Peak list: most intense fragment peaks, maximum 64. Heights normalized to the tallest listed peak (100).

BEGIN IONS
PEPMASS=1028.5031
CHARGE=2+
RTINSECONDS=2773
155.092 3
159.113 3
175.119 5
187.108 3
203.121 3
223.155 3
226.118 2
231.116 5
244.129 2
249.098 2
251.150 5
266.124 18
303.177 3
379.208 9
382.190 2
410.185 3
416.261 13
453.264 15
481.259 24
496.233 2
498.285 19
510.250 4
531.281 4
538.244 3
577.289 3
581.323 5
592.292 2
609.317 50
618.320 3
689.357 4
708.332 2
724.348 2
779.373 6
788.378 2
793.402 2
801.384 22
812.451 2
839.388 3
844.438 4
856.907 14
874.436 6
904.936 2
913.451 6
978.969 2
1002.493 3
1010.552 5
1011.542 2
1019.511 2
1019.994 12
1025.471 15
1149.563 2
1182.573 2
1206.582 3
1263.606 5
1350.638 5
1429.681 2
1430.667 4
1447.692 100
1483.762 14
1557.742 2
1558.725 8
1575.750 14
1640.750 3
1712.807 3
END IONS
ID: VMLHQPSGGFQGQASDIQR
Estimated confidence: very strong, 99%
Alternative assignments: none
Chemical formula: C87H138N28O28S
Precursor mass error: -1.9 ppm
Share of listed intensity explained: 77%
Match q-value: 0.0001
Observed mass: 2054.992 Da
Peak identities: {"y1": 175.119, "a2": 203.121, "int LH-CO": 223.155, "int QP": 226.118, "b2": 231.116, "int LH": 251.150, "int HQ": 266.124, "y2": 303.177, "int LHQ": 379.208, "int MLH": 382.190, "y3": 416.261, "a4": 453.264, "b4": 481.259, "int MLHQ": 510.250, "a5": 581.323, "b5-NH3": 592.292, "b5": 609.317, "y5": 618.320, "y6": 689.357, "y14(2+)": 724.348, "y15-H2O(2+)": 779.373, "y15(2+)": 788.378, "b7": 793.402, "y16(2+)": 856.907, "y8": 874.436, "y17-NH3(2+)": 904.936, "y17(2+)": 913.451, "y18(2+)": 978.969, "y9": 1002.493, "p-NH3(2+)": 1019.994, "y10": 1149.563, "b11": 1182.573, "y11": 1206.582, "y12": 1263.606, "y13": 1350.638, "y14-H2O": 1429.681, "y14-NH3": 1430.667, "y14": 1447.692, "y15-H2O": 1557.742, "y15-NH3": 1558.725, "y15": 1575.750, "b16": 1640.750, "y16": 1712.807}

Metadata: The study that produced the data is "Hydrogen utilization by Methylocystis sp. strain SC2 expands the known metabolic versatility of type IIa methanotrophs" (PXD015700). The sample analysed here came from Methylocystis hydrogenophila. Proteins were proteolysed with trypsin. Run on Q Exactive.